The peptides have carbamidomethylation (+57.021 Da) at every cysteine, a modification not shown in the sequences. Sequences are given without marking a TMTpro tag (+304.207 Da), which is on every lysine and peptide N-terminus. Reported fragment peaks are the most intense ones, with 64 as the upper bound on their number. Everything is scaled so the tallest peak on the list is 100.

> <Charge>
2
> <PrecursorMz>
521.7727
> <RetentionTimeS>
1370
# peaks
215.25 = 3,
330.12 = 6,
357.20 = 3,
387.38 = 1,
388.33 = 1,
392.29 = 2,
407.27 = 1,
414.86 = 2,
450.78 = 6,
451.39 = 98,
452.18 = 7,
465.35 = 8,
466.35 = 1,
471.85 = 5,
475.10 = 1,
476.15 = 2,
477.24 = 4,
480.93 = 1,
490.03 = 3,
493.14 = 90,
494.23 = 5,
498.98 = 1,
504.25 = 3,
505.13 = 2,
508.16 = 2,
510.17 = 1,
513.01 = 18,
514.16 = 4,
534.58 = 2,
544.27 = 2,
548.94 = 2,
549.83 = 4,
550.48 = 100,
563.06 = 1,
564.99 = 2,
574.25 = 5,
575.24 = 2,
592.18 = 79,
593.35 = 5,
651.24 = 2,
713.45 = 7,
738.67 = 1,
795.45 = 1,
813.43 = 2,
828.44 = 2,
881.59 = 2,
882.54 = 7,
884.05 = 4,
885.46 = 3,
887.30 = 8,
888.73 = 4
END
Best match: STGYDPV, 0.80
Observed mass: 1041.531 Da
Fragment ions: 215.25 -> y_2, 330.12 -> y_3, 493.14 -> y_4, 651.24 -> y_6, 713.45 -> b_4, 465.35 -> a_2, 550.48 -> y_5 or b_3, 513.01 -> precursor-H2O(2+), 494.23 -> y_4+i

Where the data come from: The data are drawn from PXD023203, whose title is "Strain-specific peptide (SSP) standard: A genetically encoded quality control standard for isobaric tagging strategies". The sample was taken from Mus musculus. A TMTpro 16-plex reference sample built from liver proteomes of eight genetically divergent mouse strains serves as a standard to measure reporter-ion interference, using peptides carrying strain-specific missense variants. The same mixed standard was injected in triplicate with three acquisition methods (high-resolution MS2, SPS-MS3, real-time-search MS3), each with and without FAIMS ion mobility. Recorded for this sample: material: liver; mixed channels: liver from 8 mouse strains (129S1/SvImJ, A/J, C57BL/6J, CAST/EiJ, NOD/ShiLtJ, NZO/HlLtJ, PWK/PhJ, WSB/EiJ). Peptides were produced with trypsin as the protease. Spectra were recorded on Orbitrap Eclipse using CID fragmentation. Fragment masses are of low resolution, good to about 0.5 m/z.